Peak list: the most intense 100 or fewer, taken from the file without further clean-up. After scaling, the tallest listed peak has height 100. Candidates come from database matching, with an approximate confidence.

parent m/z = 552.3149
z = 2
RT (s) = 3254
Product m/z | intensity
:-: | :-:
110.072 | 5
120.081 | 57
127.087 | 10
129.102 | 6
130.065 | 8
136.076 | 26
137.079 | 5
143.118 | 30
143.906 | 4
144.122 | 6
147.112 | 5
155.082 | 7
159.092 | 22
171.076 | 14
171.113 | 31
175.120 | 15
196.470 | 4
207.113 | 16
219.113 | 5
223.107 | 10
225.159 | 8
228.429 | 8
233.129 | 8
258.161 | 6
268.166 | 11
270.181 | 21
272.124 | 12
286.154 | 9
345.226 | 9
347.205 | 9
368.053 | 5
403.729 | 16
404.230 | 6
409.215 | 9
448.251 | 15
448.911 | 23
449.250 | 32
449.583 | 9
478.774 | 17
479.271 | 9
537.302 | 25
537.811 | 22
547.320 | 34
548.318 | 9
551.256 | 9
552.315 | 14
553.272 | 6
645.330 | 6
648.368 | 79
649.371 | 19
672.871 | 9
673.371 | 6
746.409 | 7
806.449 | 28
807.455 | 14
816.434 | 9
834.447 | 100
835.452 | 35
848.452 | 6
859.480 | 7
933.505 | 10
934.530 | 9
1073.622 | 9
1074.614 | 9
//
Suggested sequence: GLVWTVTTAR
ID confidence: confident, 99%
Modified residues: none; Molecular formula: C50H82N14O14; Matched intensity: 47%; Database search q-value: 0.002; Measured neutral mass: 1102.615 Da
Annotation: a2 at 143.12, a2 M+1 at 144.12, immonium W at 159.09, b2 at 171.11, y1 at 175.12, internal VW-28 at 258.16, b3 at 270.18, internal VW at 286.15, y3 at 347.21, y7-17(2+) at 409.22, y4 at 448.25, y5 at 547.32, y5 M+1 at 548.32, p(2+) at 552.32, y6 at 648.37, y6 M+1 at 649.37, y7-18 at 816.43, y7 at 834.45, y7 M+1 at 835.45

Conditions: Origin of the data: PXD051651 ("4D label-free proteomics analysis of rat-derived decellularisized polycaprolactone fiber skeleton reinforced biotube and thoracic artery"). The sample derives from Rattus norvegicus. Digestion enzyme: trypsin. Setup: Orbitrap Fusion, HCD.